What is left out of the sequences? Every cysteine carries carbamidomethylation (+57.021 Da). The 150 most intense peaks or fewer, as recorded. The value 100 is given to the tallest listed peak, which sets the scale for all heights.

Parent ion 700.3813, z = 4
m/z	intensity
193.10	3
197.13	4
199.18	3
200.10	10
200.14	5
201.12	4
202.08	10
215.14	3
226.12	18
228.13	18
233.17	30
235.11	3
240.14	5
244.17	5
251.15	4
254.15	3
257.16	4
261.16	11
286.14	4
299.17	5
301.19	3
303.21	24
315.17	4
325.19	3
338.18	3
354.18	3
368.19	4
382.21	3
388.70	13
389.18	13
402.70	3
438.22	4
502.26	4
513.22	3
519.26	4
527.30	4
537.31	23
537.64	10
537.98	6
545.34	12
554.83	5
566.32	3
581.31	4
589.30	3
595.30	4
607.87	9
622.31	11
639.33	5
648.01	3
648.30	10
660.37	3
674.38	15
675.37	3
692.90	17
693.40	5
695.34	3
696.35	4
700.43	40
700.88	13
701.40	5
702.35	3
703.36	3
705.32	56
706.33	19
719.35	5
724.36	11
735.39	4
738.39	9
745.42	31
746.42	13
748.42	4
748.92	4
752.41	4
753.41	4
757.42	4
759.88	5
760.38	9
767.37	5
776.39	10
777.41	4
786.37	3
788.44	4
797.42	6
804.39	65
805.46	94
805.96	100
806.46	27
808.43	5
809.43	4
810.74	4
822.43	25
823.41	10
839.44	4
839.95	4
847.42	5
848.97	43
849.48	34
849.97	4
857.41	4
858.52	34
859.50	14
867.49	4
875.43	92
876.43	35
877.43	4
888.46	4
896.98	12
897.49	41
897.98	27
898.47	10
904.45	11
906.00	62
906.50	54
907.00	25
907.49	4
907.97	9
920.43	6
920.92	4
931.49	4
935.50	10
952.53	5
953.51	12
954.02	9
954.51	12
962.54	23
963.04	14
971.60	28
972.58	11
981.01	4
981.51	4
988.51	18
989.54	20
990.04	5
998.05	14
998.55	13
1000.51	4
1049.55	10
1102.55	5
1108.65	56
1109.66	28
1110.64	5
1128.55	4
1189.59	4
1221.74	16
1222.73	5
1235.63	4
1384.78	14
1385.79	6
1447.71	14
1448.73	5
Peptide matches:
- KQDFEGVALNSPQYIHLIAEIEKR	firm, 99%
PTMs: none
Chemical formula: C126H200N34O38
Monoisotopic mass: 2797.4763 Da
Matched intensity: 72%
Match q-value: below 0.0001
Order not shown by the fragments: K1-Q2, D3-F4, P12-Q13, I21-E22, K23-R24
Peaks accounted for:
200.14 int LN-CO
202.08 int NS
226.12 int PQ
228.13 int LN
240.14 b2-NH3
251.15 int IH
257.16 b2
286.14 int EGV
299.17 int ALN
303.21 y2
315.17 int LNS
354.18 b3-H2O
389.18 int PQY
402.70 b7++
438.22 b8++
502.26 int PQYI
519.26 b4
527.30 int YIHL
537.31 y13+++
537.64 y13+++ M+1
537.98 y13+++ M+2
545.34 y4
554.83 y9++
566.32 y14+++
595.30 b11++
639.33 int PQYIH
648.30 b5
674.38 y5
692.90 y11++
693.40 y11++ M+1
705.32 b6
706.33 b6 M+1
745.42 y6
748.42 y12-NH3++
748.92 y12-NH3++ M+1
786.37 b7-H2O
804.39 b7
805.46 y13++
805.96 y13++ M+1
806.46 y13++ M+2
839.95 y14-H2O++
848.97 y14++
849.48 y14++ M+1
857.41 b8-H2O
858.52 y7
875.43 b8
876.43 b8 M+1
877.43 b8 M+2
896.98 y15-H2O++
897.49 y15-NH3++
897.98 y15-NH3++ M+1
906.00 y15++
906.50 y15++ M+1
907.00 y15++ M+2
954.02 y16-NH3++
962.54 y16++
963.04 y16++ M+1
971.60 y8
988.51 b9
989.54 y17-NH3++
990.04 y17-NH3++ M+1
998.05 y17++
998.55 y17++ M+1
1102.55 b10
1108.65 y9
1109.66 y9 M+1
1189.59 b11
1221.74 y10
1384.78 y11
1385.79 y11 M+1

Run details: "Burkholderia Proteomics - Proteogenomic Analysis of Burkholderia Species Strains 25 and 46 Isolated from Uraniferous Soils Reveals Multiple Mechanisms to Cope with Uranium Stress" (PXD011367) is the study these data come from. The sample originates from Burkholderia sp. H5.7(2011). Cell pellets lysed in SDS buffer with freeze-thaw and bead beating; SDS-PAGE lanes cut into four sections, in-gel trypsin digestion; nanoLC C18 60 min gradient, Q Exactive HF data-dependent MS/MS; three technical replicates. Experimental condition: strain: SRS-46; genome: SAMN08567954; material: cells; treatment: untreated (no uranium); dose: 0 µM uranium; time: 1 day; medium: 4 M medium with 0.04% yeast extract. Peptides were generated by digestion with trypsin.